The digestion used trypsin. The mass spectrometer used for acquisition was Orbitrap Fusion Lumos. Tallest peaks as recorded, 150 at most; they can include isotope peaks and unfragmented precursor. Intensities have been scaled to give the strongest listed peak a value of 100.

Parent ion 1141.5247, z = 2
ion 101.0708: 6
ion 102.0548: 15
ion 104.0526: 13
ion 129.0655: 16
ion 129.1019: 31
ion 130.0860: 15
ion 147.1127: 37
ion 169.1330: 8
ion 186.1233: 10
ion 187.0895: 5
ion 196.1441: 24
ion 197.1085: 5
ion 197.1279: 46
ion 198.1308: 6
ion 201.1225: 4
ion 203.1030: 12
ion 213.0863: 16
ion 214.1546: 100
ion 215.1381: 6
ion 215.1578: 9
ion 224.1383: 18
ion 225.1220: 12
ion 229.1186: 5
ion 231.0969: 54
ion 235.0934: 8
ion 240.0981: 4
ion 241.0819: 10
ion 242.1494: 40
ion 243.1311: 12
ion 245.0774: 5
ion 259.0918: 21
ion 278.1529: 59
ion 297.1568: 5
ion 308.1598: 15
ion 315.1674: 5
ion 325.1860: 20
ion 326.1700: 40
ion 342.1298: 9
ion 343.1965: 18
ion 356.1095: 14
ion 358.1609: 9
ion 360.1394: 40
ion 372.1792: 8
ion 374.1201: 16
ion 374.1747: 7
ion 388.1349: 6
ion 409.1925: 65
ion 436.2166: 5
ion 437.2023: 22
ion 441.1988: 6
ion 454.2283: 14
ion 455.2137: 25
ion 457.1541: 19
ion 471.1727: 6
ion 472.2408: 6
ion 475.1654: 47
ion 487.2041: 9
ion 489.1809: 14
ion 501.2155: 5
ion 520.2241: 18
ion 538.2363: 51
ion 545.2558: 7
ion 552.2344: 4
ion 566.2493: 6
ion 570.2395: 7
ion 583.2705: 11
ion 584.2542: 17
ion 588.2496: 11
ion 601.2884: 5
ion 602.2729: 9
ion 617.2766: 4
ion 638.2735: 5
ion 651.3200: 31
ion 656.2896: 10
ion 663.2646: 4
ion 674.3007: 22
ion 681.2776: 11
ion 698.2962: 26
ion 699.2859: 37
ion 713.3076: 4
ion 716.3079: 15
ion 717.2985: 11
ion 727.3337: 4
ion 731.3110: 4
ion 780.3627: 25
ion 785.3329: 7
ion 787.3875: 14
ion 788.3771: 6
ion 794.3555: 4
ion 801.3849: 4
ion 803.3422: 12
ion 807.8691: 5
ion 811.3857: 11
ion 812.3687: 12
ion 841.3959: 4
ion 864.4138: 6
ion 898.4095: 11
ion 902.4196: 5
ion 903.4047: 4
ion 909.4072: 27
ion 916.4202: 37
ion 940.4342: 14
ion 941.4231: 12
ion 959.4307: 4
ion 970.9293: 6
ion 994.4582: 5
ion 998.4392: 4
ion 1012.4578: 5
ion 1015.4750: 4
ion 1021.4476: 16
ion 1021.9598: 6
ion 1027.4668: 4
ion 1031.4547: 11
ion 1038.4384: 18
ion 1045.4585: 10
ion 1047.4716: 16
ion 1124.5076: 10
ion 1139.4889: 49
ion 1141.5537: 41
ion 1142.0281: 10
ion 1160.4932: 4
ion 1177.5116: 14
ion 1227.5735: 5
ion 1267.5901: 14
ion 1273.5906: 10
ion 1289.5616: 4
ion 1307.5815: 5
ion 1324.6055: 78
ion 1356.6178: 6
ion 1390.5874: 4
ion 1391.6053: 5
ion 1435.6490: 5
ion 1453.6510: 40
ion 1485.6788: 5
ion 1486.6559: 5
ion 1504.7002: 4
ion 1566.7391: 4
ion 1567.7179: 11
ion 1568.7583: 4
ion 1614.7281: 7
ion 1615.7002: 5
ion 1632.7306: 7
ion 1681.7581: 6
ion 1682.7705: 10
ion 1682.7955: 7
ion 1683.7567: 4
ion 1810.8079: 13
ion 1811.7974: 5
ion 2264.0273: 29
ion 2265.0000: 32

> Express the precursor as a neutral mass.
A neutral mass of 2281.035 Da follows from (m/z − 1.00728) × 2.

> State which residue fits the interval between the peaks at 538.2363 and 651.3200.
The spacing of 113.0837 matches leucine or isoleucine (L/I), whose residue mass is 113.0841.

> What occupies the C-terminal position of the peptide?
Residue: lysine (K).

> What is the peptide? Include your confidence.
- QITEEDLEGKTEEEIEMMK | 99%

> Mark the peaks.
101.0708 a1 | 102.0548 imm E | 104.0526 imm M | 129.1019 y1-H2O | 130.0860 y1-NH3 | 147.1127 y1 | 186.1233 internal GK | 197.1279 internal IT-H2O | 198.1308 internal IT-H2O isotope | 201.1225 internal DL-CO | 203.1030 internal TE-CO | 213.0863 internal TE-H2O | 214.1546 a2 | 215.1381 internal IT | 215.1578 a2 isotope | 224.1383 b2-H2O | 225.1220 b2-NH3 | 229.1186 internal DL | 231.0969 internal TE | 241.0819 internal EE-H2O | 242.1494 b2 | 243.1311 internal LE | 245.0774 internal ED | 259.0918 internal EE | 278.1529 y2 | 297.1568 internal EGK-H2O | 315.1674 internal EGK | 325.1860 b3-H2O | 326.1700 b3-NH3 | 342.1298 internal TEE-H2O | 343.1965 b3 | 356.1095 internal EED-H2O | 358.1609 internal EDL | 360.1394 internal TEE | 374.1201 internal EED | 374.1747 internal IEM | 388.1349 internal EEE | 409.1925 y3 | 454.2283 b4-H2O | 455.2137 b4-NH3 | 472.2408 b4 | 475.1654 internal TEED | 487.2041 internal EEDL | 489.1809 internal TEEE | 501.2155 internal EEEI | 520.2241 y4-H2O | 538.2363 y4 | 583.2705 b5-H2O | 584.2542 b5-NH3 | 651.3200 y5 | 698.2962 b6-H2O | 699.2859 b6-NH3 | 716.3079 b6 | 727.3337 y12(2+) | 780.3627 y6 | 811.3857 b7-H2O | 812.3687 b7-NH3 | 909.4072 y7 | 998.4392 b9-NH3 | 1038.4384 y8 | 1139.4889 y9 | 1227.5735 b11-NH3 | 1267.5901 y10 | 1307.5815 y11-NH3 | 1324.6055 y11 | 1356.6178 b12-NH3 | 1435.6490 y12-H2O | 1453.6510 y12 | 1566.7391 y13 | 1681.7581 y14 | 1682.7705 y14 isotope | 1810.8079 y15 | 1811.7974 y15 isotope